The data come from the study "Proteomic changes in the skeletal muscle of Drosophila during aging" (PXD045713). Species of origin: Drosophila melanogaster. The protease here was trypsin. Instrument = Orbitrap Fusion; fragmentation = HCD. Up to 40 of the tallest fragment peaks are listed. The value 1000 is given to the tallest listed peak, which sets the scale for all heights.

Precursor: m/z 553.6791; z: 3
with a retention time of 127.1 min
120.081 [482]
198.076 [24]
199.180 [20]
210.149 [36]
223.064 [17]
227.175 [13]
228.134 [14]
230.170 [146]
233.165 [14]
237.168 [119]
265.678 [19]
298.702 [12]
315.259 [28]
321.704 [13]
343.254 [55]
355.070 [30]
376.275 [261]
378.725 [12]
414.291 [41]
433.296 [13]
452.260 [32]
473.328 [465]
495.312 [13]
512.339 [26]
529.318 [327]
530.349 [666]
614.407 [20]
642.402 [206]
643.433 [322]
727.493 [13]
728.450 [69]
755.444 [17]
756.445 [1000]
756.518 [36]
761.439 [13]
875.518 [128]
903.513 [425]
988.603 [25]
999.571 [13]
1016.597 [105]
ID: (tmt)-IADLNFLIGPK(tmt) (99%)
Modified residues: a TMT 6/10/11-plex tag on the N-terminus and a TMT 6/10/11-plex tag on K11 | Calculated monoisotopic mass: 1658.0173 Da | Mass error: -1.1 ppm | From protein: General transcription and DNA repair factor IIH helicase/translocase subunit XPB (hay, Q02870) | Location: 493-503 | Order taken from the database: none
Peak annotations:
756.45,b5
530.35,y3
120.08,immonium F
473.33,y2
903.51,b6
529.32,b3
643.43,y4
376.28,y1
642.40,b4
230.17,whole tag
875.52,a6
237.17,y2++
1016.60,b7
728.45,a5
343.25,b1
414.29,b2
756.52,y5
315.26,a1
512.34,y3-H2O
988.60,a7
199.18,internal LI-CO
614.41,a4
265.68,y3++
228.13,internal LN
999.57,b7-NH3
227.18,internal LI